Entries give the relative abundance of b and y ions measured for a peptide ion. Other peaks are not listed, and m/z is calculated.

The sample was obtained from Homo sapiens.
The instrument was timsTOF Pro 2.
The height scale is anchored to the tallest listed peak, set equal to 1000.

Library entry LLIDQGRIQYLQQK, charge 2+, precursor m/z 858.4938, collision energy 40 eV
BEGIN PEAKS
    (403.230 612) = y3
    (516.314 777) = y4
    (679.377 1000) = y5
    (807.436 670) = y6
    (909.552 87) = b8
    (1037.610 650) = b9
    (1076.621 272) = y8
    (1200.674 932) = b10
    (1313.758 87) = b11
    (1441.816 524) = b12
    (1489.812 738) = y12
END PEAKS

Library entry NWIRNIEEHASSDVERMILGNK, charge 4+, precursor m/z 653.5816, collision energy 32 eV
BEGIN PEAKS
    (416.247 377) = y7^2
    (431.261 601) = y4
    (530.303 368) = y9^2
    (570.315 238) = b4
    (596.797 1000) = b9^2
    (632.315 368) = b10^2
    (674.848 422) = y12^2
    (675.831 507) = b11^2
    (710.367 538) = y13^2
    (719.347 354) = b12^2
    (776.861 435) = b13^2
    (778.896 574) = y14^2
    (797.442 309) = b6
    (826.395 377) = b14^2
    (843.417 318) = y15^2
    (907.939 372) = y16^2
    (926.484 336) = b7
    (1055.527 269) = b8
    (1091.029 453) = b18^2
    (1147.571 49) = b19^2
END PEAKS

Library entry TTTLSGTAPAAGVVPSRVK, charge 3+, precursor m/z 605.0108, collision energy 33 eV
BEGIN PEAKS
    (293.687 262) = y5^2
    (304.150 721) = b3
    (343.221 542) = y6^2
    (402.282 559) = y3
    (456.785 888) = y9^2
    (489.314 302) = y4
    (492.303 346) = y10^2
    (540.830 899) = y11^2
    (576.348 291) = y12^2
    (586.367 1000) = y5
    (655.383 419) = y14^2
    (685.436 631) = y6
    (698.899 654) = y15^2
    (755.441 542) = y16^2
    (784.504 581) = y7
    (805.965 682) = y17^2
    (841.525 486) = y8
    (912.562 838) = y9
    (983.600 235) = y10
    (1029.521 196) = b12
    (1080.652 637) = y11
    (1151.690 469) = y12
END PEAKS

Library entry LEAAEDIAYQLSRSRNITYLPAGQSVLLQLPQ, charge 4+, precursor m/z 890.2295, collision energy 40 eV
BEGIN PEAKS
    (243.134 343) = b2
    (244.129 901) = y2
    (314.171 382) = b3
    (357.213 886) = y3
    (385.208 319) = b4
    (485.272 716) = y4
    (514.251 193) = b5
    (598.356 35) = y5
    (711.440 331) = y6
    (742.362 433) = b7
    (774.389 343) = b14^2
    (810.508 331) = y7
    (813.399 402) = b8
    (897.540 87) = y8
    (966.003 370) = b17^2
    (1025.599 339) = y9
    (1098.058 484) = b19^2
    (1154.600 1000) = b20^2
    (1203.127 110) = b21^2
    (1238.645 240) = b22^2
    (1331.185 213) = b24^2
    (1373.256 39) = y24^2
    (1374.701 331) = b25^2
    (1424.235 398) = b26^2
    (1480.777 248) = b27^2
    (1537.319 256) = b28^2
END PEAKS

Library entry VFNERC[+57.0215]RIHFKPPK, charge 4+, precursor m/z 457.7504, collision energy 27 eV
BEGIN PEAKS
    (244.166 692) = y2
    (341.218 574) = y3
    (469.313 574) = y4
    (481.735 657) = b7^2
    (538.277 1000) = b8^2
    (606.806 615) = b9^2
    (744.388 556) = b11^2
    (753.441 320) = y6
    (806.361 420) = b6
END PEAKS

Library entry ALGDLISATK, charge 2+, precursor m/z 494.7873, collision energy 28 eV
BEGIN PEAKS
    (242.150 31) = b3
    (248.160 40) = y2
    (319.198 39) = y3
    (357.177 41) = b4
    (406.230 194) = y4
    (470.261 33) = b5
    (519.314 128) = y5
    (583.345 30) = b6
    (632.398 163) = y6
    (670.377 29) = b7
    (747.425 130) = y7
    (804.446 1000) = y8
    (842.462 34) = b9
    (917.530 34) = y9
END PEAKS